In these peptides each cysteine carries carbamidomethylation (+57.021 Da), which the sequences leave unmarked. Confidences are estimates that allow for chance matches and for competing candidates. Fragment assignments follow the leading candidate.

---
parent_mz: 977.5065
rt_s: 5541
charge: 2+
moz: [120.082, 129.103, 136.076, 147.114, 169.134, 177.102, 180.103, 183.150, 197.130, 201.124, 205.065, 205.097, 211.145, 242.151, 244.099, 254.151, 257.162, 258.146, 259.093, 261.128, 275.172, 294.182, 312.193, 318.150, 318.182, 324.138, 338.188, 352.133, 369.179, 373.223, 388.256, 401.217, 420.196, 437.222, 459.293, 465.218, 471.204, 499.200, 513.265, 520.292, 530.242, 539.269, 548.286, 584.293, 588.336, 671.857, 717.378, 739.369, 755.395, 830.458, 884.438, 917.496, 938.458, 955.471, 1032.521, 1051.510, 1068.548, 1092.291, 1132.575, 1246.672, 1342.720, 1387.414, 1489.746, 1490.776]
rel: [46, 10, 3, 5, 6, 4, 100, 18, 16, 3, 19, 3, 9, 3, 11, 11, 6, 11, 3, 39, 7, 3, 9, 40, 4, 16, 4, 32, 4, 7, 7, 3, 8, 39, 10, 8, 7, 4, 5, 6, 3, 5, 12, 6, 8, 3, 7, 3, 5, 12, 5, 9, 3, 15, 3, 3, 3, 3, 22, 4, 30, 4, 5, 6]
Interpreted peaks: 147.114 = y1 +K; 275.172 = y2 +Q; 388.256 = y3 +L; 459.293 = y4 +A; 588.336 = y5 +E; 717.378 = y6 +E; 830.458 = y7 +L; 917.496 = y8 +S; 1132.575 = y10 +TN; 1342.720 = y12 +PI; 671.857 = y12++; 261.128 = b2 +LM(+15.99); 318.150 = b3 +G; 465.218 = b4 +F; 129.103 = y1-H2O; 257.162 = y2-H2O; 258.146 = y2-NH3; 197.130 = b2-CH4SO; 254.151 = b3-CH4SO; 401.217 = b4-CH4SO; 548.286 = b5-CH4SO; 437.222 = a4; 294.182 = int. PIT-H2O; 312.193 = int. PIT; 352.133 = int. M(+15.99)GF; 499.200 = int. M(+15.99)GFF; 513.265 = int. PITNS; 120.082 = imm(F)
Assignment: LM(+15.99)GFFPITNSLEEALQK (confidence 99%)
Modifications: oxidation on M2
Molecular formula: C89H140N20O27S
Calculated mass: 1952.9918 Da
Mass error: +3.4 ppm
Share of listed intensity explained: 57%
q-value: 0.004
From protein: Anti-sigma factor antagonist (HMPREF9195_01937, A0AA87TEG5)
Protein positions: 93-109
Order not fixed by the main ion series: L1-M2, P6-I7, T8-N9

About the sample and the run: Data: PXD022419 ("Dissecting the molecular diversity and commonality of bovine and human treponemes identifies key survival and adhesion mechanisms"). Experimental condition: organism: Treponema sp. T19; material: cell pellet. Enzyme: trypsin. MS/MS acquired on Q Exactive.